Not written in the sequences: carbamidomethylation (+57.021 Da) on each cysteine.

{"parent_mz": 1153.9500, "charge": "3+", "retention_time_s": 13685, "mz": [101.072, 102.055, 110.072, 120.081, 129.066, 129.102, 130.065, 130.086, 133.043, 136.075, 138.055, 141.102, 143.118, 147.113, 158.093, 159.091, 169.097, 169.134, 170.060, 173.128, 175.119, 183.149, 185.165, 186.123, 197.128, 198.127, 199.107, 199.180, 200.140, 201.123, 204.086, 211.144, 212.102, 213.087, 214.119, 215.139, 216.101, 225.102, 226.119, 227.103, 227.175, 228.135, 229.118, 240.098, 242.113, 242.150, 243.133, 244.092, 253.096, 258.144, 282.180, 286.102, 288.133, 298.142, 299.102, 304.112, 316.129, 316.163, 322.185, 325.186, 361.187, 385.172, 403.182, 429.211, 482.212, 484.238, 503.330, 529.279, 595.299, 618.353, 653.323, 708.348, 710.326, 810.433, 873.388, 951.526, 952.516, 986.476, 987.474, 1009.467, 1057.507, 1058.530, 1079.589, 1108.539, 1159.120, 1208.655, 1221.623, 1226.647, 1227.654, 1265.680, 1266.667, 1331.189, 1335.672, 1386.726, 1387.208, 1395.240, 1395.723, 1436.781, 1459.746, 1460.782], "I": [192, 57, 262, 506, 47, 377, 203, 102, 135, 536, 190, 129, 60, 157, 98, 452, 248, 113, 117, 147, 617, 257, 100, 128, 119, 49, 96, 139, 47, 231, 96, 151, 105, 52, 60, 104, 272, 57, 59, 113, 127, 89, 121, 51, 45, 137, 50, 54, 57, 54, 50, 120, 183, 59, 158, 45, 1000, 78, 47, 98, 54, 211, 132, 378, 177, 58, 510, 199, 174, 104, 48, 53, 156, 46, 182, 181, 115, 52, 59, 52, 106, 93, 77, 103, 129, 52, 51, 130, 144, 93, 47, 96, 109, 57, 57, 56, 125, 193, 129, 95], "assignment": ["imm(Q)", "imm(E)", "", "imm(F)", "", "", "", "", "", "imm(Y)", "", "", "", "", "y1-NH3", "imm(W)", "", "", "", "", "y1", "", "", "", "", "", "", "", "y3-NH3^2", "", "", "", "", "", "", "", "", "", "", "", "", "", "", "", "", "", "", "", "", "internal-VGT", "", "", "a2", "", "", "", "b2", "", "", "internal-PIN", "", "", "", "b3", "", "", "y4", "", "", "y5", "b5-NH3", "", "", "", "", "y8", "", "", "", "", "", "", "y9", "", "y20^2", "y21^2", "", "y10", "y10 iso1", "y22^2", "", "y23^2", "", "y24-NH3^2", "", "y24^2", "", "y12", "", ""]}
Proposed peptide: WELLQQMNVGTRPINLEPIFQGYIDSLKR via the M+1 peak 85%
Mods: none; Elemental formula: C157H248N42O44S; Calculated monoisotopic mass: 3457.8180 Da; Intensity explained: 42%; Backbone bonds with an ion: 14 of 28; From protein: Keratin, type II cytoskeletal 2 epidermal (KRT2, P35908); Protein positions: 210-238; Protein's organism: Homo sapiens; Measured neutral mass: 3458.828 Da (M+1 peak)

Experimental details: The origin of the sample is Homo sapiens. Recorded for this sample: material: primary fibroblasts; treatment: untreated control; extract: cytoplasmic fraction; method: LC-MS/MS data-dependent, Q Exactive, label-free. Proteins were subjected to digestion with trypsin. Method used for fragmentation: HCD.